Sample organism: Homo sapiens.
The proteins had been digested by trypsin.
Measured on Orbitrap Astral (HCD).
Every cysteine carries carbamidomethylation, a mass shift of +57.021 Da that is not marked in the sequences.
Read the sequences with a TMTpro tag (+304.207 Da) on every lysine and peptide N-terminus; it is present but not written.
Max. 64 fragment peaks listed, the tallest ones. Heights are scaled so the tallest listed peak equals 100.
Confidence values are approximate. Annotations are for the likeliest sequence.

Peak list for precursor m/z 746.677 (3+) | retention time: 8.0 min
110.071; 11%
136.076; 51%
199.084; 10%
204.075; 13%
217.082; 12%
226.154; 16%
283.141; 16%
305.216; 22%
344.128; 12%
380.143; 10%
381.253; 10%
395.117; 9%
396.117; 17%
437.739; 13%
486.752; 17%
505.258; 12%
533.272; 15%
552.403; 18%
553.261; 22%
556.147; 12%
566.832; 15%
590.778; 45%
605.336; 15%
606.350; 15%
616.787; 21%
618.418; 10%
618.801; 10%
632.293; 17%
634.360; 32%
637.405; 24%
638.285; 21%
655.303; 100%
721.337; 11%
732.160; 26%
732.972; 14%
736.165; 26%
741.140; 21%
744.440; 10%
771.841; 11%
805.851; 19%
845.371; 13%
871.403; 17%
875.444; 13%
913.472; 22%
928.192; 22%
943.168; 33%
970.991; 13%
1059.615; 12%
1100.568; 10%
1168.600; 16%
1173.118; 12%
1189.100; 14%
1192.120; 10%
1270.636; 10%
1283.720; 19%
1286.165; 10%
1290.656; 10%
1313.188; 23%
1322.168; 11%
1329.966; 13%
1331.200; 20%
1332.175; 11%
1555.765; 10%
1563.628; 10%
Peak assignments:
mz,ion
605.336,b2 +YH
533.272,b7²⁺
590.778,b8²⁺ +D
655.303,b9²⁺ +E
871.403,b13²⁺
805.851,b12-H2O²⁺
380.143,int. SEY
110.071,immonium H
136.076,immonium Y
305.216,whole tag
Peptide matches: {"YHTSQSGDEMTSLSEYV": "50%", "another sequence or form": "50%"}